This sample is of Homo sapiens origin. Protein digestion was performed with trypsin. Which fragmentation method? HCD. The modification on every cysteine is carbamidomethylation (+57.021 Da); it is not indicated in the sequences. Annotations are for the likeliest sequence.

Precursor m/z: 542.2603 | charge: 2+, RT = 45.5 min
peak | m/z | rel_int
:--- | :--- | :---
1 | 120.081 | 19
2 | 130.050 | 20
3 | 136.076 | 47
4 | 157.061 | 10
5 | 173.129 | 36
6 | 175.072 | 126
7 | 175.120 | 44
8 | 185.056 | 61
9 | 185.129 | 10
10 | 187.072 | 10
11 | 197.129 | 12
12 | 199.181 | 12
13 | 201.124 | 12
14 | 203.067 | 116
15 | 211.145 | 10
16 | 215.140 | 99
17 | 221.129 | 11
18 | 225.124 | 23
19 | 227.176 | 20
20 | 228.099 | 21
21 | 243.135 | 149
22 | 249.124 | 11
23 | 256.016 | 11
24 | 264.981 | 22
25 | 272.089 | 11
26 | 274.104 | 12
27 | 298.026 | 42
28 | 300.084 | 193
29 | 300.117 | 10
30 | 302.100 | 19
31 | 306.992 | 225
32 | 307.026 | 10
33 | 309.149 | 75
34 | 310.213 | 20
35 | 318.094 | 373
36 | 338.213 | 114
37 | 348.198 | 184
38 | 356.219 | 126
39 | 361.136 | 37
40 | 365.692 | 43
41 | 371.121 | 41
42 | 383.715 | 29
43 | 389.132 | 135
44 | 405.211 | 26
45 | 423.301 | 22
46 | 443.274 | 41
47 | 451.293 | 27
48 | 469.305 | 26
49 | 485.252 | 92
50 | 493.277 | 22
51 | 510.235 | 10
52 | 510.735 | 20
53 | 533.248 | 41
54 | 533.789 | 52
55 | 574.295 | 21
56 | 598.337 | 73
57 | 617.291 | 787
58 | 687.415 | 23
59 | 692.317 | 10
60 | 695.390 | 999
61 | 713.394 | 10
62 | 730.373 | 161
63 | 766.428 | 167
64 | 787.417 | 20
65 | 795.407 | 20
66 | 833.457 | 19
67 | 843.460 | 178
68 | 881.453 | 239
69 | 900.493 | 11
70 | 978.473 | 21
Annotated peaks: 175.120 -> y1 +R, 485.252 -> y3 +FY, 598.337 -> y4 +L, 695.390 -> y5 +P, 348.198 -> y5^2, 766.428 -> y6 +A, 383.715 -> y6^2, 881.453 -> y7 +D, 203.067 -> b2 +DS, 318.094 -> b3 +D, 389.132 -> b4 +A, 185.056 -> b2-H2O, 300.084 -> b3-H2O, 371.121 -> b4-H2O, 175.072 -> a2, 361.136 -> a4, 187.072 -> internal-DA, 211.145 -> internal-PL, 274.104 -> internal-SDA, 120.081 -> imm F, 136.076 -> imm Y
Best hit: DSDAPLFYR (prob. 99%)
PTMs: none | Precursor error: +2.6 ppm | Protein match: Protein-lysine N-methyltransferase SMYD4 (SMYD4, Q8IYR2) | Measured neutral mass: 1082.506 Da